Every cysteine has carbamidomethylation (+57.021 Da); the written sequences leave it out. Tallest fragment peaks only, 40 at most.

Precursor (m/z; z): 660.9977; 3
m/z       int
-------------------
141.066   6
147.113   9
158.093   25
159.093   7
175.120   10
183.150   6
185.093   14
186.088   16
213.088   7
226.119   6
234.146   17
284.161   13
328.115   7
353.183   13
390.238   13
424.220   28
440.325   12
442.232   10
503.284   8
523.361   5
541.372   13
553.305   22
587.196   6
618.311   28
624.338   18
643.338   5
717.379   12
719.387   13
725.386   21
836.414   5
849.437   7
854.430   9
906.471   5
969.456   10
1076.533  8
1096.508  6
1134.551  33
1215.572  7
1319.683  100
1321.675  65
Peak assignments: y1 +K (147.113) | y2 +S (234.146) | y4 +GV (390.238) | y5 +Y (553.305) | y6 +A (624.338) | y7 +T (725.386) | y8 +E (854.430) | y9 +D (969.456) | b4 (440.325) | b5 +T (541.372) | y8-H2O (836.414) | b5-H2O (523.361) | int. PDD (328.115) | int. PDDGSD (587.196)
Top hit: KVIVTPDDGSDETAYGVSK
Match probability: 0.99
Molecular formula: C85H137N21O33 | Calculated mass: 1979.9688 Da | Intensity explained: 27% | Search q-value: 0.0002 | Neutral mass: 1979.971 Da

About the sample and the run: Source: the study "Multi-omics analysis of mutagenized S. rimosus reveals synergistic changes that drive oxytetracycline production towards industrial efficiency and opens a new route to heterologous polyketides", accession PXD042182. The sample was sourced from Streptomyces rimosus subsp. rimosus. Sample conditions: material: cells. The enzyme used for digestion was trypsin. Run on Q Exactive HF. Fragments with a clear isotope pattern were recalculated as singly charged ions.